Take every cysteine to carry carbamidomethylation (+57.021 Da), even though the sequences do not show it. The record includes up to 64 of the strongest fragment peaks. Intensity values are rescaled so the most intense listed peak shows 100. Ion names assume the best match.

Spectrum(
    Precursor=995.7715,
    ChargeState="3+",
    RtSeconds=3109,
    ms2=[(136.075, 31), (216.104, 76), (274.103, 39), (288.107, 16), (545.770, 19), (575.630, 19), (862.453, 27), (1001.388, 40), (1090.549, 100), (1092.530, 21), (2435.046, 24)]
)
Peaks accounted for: y7 (862.453), y9 (1090.549), y9^2 (545.770), b8 (1001.388), int. SAD (274.103), imm(Y) (136.075)
Interpretation: [+42.0106]-ADEHETFESADAGASATYPMQCSALRK, low

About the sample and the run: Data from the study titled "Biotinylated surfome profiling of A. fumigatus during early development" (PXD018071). Organism: Aspergillus fumigatus CEA10. Sample details: strain: CEA10; extract: SDS buffer extract. Digestion of the proteins employed trypsin. Measurements were performed with Q Exactive HF as the instrument.